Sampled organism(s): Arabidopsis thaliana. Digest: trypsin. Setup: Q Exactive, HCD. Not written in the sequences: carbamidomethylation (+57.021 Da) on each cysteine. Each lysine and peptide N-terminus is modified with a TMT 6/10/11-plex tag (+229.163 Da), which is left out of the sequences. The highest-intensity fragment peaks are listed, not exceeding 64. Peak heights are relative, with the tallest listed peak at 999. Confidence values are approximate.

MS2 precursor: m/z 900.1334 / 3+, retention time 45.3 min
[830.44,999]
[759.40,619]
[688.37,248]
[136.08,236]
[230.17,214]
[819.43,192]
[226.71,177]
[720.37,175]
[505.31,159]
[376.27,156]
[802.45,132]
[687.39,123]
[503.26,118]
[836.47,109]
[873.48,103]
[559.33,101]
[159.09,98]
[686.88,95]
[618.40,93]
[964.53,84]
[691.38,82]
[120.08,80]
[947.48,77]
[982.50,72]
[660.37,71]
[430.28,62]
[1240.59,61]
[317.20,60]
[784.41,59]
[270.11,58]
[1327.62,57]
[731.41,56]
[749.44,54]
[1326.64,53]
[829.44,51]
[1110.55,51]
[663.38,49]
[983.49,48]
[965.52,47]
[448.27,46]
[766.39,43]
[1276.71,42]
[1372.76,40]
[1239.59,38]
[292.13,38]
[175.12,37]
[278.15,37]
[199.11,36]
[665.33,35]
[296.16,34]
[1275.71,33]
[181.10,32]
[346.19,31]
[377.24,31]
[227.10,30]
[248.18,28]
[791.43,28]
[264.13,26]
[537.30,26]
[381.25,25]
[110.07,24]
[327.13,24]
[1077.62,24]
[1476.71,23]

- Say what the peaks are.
  m/z 376.27: y1+ +K
m/z 618.40: y3+ +LE
m/z 749.44: y4+ +M
m/z 836.47: y5+ +S
m/z 964.53: y6+ +Q
m/z 1077.62: y7+ +I
m/z 1275.71: y9+ +PT
m/z 1372.76: y10+ +P
m/z 686.88: y10++
m/z 377.24: b1+ +F
m/z 448.27: b2+ +A
m/z 691.38: b4+ +GW
m/z 819.43: b5+ +Q
m/z 982.50: b6+ +Y
m/z 1110.55: b7+ +Q
m/z 1239.59: b8+ +E
m/z 1326.64: b9+ +S
m/z 663.38: a4+
m/z 791.43: a5+
m/z 278.15: internal-PPT-H2O
m/z 296.16: internal-PPT
m/z 537.30: internal-PPTIQ
m/z 120.08: F immonium
m/z 136.08: Y immonium
m/z 159.09: W immonium
m/z 230.17: intact tag
m/z 687.39: y10++ 13C
m/z 965.52: y6+ 13C
m/z 983.49: b6+ 13C
m/z 1276.71: y9+ 13C
m/z 1327.62: b9+ 13C

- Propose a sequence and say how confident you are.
  FAGWQYQESPPTIQSMLEK
Confidence: secure

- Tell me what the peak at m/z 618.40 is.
  Peak at m/z 618.40, assigned y3+: the last 3 residues (LEK), charge 1+.

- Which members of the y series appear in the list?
  y1, y3, y4, y5, y6, y7, y9 and y10.

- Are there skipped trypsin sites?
  No site was missed.

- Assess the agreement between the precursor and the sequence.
  The calculated m/z equals 900.1365; accordingly, the error equals -3.5 ppm.